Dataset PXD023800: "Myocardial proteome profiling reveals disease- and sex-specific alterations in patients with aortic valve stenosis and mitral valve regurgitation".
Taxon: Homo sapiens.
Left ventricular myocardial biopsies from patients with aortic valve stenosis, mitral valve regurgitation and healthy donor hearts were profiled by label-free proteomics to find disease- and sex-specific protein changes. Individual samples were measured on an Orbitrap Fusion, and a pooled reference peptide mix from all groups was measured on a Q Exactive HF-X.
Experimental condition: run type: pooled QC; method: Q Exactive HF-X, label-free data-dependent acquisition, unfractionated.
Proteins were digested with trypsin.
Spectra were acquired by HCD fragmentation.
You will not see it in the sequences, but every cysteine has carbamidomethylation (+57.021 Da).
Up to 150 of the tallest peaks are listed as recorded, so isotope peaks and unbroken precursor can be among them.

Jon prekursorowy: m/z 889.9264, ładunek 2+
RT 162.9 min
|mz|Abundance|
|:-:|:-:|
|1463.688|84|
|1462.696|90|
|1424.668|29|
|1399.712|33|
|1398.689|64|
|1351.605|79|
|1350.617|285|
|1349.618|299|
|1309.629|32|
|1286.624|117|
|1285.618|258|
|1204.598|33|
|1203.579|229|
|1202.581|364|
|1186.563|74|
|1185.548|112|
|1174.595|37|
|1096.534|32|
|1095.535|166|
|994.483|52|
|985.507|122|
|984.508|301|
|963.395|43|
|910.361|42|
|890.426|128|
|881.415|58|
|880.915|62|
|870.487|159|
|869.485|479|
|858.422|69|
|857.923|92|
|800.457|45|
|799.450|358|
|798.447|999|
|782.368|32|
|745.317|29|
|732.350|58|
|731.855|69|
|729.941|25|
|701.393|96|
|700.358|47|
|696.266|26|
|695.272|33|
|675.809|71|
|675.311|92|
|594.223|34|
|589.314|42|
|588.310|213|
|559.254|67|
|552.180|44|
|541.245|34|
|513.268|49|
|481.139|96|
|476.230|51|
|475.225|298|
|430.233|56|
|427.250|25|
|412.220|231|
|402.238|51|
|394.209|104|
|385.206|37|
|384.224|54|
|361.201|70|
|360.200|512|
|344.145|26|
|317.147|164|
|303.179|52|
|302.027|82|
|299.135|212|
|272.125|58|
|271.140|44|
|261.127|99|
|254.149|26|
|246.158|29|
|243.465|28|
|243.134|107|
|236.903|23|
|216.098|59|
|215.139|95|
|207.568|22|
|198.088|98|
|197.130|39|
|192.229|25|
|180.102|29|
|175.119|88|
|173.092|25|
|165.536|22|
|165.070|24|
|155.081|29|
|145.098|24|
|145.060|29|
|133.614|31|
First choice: GSATLM(ox)W(diox)DAPLLDGGAR
Estimated confidence: probable, 90%
Molecular formula: C75H119N21O27S; Mass error: +4.4 ppm; Share of listed intensity explained: 82%; Backbone bonds with an ion: 15 of 16; Organism: Homo sapiens; Observed mass: 1777.838 Da; Residues whose order the peaks leave open: G1-S2
Annotated peaks: y8 798.447, y4 360.200, y9 869.485, y11 1202.581, y8 isotope 799.450, y10 984.508, y12 1349.618, y5 475.225, y12 isotope 1350.617, y12-CH4SO 1285.618, b5-H2O 412.220, y11 isotope 1203.579, y6 588.310, b4-H2O 299.135, b4 317.147, y9 isotope 870.487, y10 isotope 985.507, y12-CH4SO isotope 1286.624, y11-NH3 1185.548, internal LM(ox) 261.127, b3-H2O 198.088, y7 701.393, internal M(ox)W(diox)D 481.139, internal TL 215.139, y12 2+ 675.311, precursor-CH4SO 2+ 857.923, y13 1462.696, y1 175.119, y13 isotope 1463.688, y12 2+ isotope 675.809, y4 isotope 361.201, y13 2+ 731.855, precursor-CH4SO 2+ isotope 858.422, b6-H2O 559.254, precursor-H2O 2+ 880.915, b3 216.098, precursor-H2O 2+ isotope 881.415, y13 2+ isotope 732.350, b5 430.233, y3 303.179, y5 isotope 476.230, a5 402.238, b6-CH4SO 513.268, y8 2nd isotope 800.457, internal M(ox)W(diox)DA 552.180, b9-H2O 963.395, b8 910.361, y6 isotope 589.314, internal TL-H2O 197.130, internal LM(ox)W(diox)D 594.223, y14 2+ 782.368, y2 246.158, b2 145.060, internal AT-H2O 155.081, internal AT 173.092, internal AT-CO 145.098